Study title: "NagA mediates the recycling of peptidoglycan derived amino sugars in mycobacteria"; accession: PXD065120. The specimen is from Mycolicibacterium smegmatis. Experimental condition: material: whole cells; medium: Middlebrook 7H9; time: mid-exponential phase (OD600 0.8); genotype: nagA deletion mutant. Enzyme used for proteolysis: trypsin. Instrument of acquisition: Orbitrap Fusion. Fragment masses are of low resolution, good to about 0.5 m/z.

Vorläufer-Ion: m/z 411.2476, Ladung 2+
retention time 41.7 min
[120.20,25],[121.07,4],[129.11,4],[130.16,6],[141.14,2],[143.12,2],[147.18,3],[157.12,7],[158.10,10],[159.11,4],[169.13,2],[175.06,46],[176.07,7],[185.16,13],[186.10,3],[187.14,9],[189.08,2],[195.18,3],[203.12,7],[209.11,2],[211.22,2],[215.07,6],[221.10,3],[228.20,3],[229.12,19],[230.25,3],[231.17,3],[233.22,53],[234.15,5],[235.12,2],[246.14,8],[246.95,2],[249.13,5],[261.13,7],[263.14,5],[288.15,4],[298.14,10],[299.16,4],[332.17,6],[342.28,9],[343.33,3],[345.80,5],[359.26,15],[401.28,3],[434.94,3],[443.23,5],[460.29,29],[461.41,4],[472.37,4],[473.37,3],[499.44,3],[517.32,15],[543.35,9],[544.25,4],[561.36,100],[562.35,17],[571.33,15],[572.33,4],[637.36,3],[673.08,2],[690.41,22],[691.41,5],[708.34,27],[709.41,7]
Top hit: LFTTLAR (0.99)
Elemental formula: C38H64N10O10 | Calculated mass: 820.4807 Da | Error: -0.1 ppm | Matched intensity: 67% | Residues whose order the peaks leave open: none
Fragment matches: 120.20 (imm(F)), 157.12 (y1-H2O), 158.10 (y1-NH3), 175.06 (y1), 229.12 (y2-NH3), 233.22 (a2), 246.14 (y2), 261.13 (b2), 342.28 (y3-NH3), 359.26 (y3), 443.23 (y4-NH3), 460.29 (y4), 461.41 (y4 iso1), 543.35 (y5-H2O), 561.36 (y5), 562.35 (y5 iso1), 690.41 (y6-H2O), 708.34 (y6), 709.41 (y6 iso1)